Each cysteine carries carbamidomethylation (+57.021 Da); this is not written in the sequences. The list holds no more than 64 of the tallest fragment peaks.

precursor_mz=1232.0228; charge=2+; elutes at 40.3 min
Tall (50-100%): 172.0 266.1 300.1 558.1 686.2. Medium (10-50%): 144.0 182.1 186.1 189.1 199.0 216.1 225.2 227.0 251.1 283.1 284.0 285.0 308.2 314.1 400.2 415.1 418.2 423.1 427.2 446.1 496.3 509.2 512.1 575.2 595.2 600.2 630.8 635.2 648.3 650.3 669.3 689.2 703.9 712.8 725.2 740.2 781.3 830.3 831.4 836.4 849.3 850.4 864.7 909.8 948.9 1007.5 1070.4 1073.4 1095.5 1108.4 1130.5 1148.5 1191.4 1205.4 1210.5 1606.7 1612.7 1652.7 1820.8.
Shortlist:
1. NGQPESEDKYGTTTSQLDADGSY, probability 90%
Modifications: none; Chemical formula: C101H151N27O45; Precursor mass error: -1.9 ppm; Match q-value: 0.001; Stretches of unproven order: N1-G2, P4-D8, K9-Y10, T12-Q16, L17-D18, A19-S22
Assigned peaks:
- y1, 182.1
- y5, 512.1
- y7, 740.2
- y15, 1606.7
- b2, 172.0
- b3, 300.1
- b10, 1148.5
- b11, 1205.4
- y2-H2O, 251.1
- y3-H2O, 308.2
- y4-H2O, 423.1
- y8-H2O, 850.4
- b3-NH3, 283.1
- b5-NH3, 509.2
- b6-H2O, 595.2
- b7-NH3, 725.2
- b10-H2O, 1130.5
- a2, 144.0

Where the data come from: Enzyme: trypsin. Precursor fragmentation: HCD. MS2 resolution: low (0.5 m/z tolerance).